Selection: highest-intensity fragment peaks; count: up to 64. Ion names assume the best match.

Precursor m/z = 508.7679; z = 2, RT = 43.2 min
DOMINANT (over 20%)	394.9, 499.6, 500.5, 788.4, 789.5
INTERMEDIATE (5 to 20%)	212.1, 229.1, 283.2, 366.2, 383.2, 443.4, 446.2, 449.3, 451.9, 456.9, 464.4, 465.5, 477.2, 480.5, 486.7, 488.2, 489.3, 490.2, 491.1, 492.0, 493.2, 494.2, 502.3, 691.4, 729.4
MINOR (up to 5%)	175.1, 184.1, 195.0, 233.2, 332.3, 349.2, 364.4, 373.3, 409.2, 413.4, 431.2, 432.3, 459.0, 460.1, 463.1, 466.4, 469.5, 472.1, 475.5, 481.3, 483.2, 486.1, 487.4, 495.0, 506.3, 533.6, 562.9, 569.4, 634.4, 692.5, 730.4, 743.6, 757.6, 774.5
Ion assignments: y1 +R at 175.1; y3 +YA at 409.2; y4 +P at 506.3; y5 +K at 634.4; y6 +G at 691.4; y7 +P at 788.4; y7²⁺ at 394.9; y8²⁺ +N at 451.9; b2 +NN at 229.1; b4 +PG at 383.2; y4-NH3 at 489.3; b2-NH3 at 212.1; b4-NH3 at 366.2; b5-NH3 at 494.2; prec-H2O²⁺ at 499.6; y6 iso1 at 692.5; y7 iso1 at 789.5
Match: NNPGKPYAR, probability 99%
Precursor neutral mass: 1015.521 Da; Order not fixed by the main ion series: Y7-A8

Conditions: Experimental condition: run type: standard; material: synthetic tryptic peptide pool. Measured on Orbitrap Fusion ETD (CID). Fragments were measured at unit resolution, so match them within 0.5 m/z. Sample: chemically synthesised peptides.